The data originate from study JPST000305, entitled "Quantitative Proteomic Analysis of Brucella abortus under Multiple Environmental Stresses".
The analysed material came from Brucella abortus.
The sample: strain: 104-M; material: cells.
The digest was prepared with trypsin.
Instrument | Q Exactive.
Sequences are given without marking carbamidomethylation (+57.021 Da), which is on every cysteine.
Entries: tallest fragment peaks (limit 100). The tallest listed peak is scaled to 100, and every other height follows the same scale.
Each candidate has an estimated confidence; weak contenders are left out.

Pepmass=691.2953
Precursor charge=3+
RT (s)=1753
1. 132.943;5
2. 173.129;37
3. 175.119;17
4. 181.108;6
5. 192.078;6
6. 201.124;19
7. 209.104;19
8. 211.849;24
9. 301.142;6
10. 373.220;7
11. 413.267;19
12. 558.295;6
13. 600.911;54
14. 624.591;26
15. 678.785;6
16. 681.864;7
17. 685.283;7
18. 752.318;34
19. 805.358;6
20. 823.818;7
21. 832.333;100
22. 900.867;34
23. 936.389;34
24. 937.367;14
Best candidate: SLAHCFENTGQSCNAPTR + a sodium ion in place of a proton (+21.982 Da) (site open)
P(correct): 0.90
Precursor neutral mass: 2070.864 Da
Assignments: [(173.129, "a2"), (175.119, "y1"), (181.108, "internal AH-CO"), (201.124, "b2"), (209.104, "internal AH"), (373.220, "y3"), (600.911, "y15^3+"), (624.591, "y16^3+"), (678.785, "y12^2+"), (752.318, "y13^2+"), (805.358, "y7"), (823.818, "y14-NH3^2+"), (832.333, "y14^2+"), (900.867, "y15^2+"), (936.389, "y16^2+")]